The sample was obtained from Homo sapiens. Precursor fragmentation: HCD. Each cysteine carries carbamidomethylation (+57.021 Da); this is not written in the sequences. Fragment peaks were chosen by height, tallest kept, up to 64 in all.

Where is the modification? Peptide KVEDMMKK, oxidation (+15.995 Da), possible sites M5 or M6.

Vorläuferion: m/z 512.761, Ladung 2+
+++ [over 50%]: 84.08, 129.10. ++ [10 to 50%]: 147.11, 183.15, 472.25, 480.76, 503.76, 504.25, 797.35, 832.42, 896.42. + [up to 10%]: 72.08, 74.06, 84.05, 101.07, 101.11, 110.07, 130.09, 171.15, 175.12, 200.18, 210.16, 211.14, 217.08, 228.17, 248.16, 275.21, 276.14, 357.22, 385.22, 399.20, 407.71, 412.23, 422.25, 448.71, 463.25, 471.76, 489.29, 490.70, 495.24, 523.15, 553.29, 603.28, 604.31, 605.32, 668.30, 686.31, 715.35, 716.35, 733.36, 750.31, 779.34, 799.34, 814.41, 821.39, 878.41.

M6 fits y3 at 422.25 and b5 at 603.28; the alternative, M5, fails to. The modified site is M6, giving KVEDMM(+15.99)KK.

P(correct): 98%
Peaks accounted for: 72.08 [V immonium], 84.05 [E-H2O immonium], 84.08 [K-NH3 immonium], 101.11 [a1], 129.10 [y1-H2O], 130.09 [y1-NH3], 147.11 [y1], 200.18 [a2], 210.16 [b2-H2O], 211.14 [b2-NH3], 228.17 [b2], 275.21 [y2], 276.14 [int(M(+15.99)K)], 357.22 [b3], 422.25 [y3], 448.71 [y7++], 472.25 [b4], 480.76 [precursor-CH4SO++], 489.29 [y4-CH4SO], 503.76 [precursor-H2O++], 504.25 [precursor-NH3++], 523.15 [int(EDMM(+15.99))], 553.29 [y4], 603.28 [b5], 604.31 [y5-CH4SO], 668.30 [y5], 686.31 [b6-CH4SO], 733.36 [y6-CH4SO], 750.31 [b6], 779.34 [y6-H2O], 797.35 [y6], 814.41 [b7-CH4SO], 832.42 [y7-CH4SO], 878.41 [b7], 896.42 [y7]